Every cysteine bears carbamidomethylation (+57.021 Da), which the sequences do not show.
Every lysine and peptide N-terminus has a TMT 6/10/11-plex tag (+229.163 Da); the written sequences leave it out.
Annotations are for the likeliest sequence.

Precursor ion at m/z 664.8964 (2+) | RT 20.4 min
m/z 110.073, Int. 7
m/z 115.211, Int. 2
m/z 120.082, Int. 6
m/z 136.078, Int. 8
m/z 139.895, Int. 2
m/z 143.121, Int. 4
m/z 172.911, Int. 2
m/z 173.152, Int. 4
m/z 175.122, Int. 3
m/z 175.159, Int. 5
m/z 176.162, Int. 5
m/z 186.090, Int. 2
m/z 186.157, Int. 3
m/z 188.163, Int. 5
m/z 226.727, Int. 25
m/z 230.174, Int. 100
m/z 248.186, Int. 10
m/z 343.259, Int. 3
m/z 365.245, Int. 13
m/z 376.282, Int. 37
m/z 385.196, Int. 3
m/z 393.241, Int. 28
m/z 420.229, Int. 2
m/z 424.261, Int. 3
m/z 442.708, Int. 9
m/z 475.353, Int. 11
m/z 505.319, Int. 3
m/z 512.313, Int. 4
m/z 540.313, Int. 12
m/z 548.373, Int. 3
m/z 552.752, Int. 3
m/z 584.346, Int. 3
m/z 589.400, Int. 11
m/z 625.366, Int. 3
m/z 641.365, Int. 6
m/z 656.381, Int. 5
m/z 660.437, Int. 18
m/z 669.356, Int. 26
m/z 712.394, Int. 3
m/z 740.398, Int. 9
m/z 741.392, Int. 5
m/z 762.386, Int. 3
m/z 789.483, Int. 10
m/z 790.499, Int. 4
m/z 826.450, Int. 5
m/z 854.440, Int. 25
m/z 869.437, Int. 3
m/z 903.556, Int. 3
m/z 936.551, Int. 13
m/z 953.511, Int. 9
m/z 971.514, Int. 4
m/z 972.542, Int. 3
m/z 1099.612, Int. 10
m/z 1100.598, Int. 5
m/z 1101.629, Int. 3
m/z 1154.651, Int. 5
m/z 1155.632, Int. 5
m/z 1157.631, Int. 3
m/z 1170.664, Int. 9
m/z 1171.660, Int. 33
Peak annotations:
  230.174 whole tag
  376.282 y1
  393.241 b1
  669.356 b3
  854.440 b5
  660.437 y4
  936.551 y6
  365.245 a1
  540.313 b2
  475.353 y2
  589.400 y3
  789.483 y5
  740.398 b4
  953.511 b6
  136.078 immonium Y
  120.082 immonium F
  641.365 a3
  741.392 b4 M+1
  656.381 prec-NH3^2+
  826.450 a5
  512.313 a2
  790.499 y5 M+1
  712.394 a4
  186.090 internal AN
Peptide: YFEANVK - high, 99%
Elemental formula: C57[13C]8H99N11[15N]2O16; Theoretical neutral mass: 1327.7542 Da; Precursor error: +18.1 ppm; Explained intensity: 65%; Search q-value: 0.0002

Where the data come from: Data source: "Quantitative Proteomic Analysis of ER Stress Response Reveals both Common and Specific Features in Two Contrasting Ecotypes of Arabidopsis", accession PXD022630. The sample was prepared from Arabidopsis thaliana. Experimental condition: material: whole seedlings. Peptides were generated by digestion with trypsin. These are HCD spectra acquired on Q Exactive.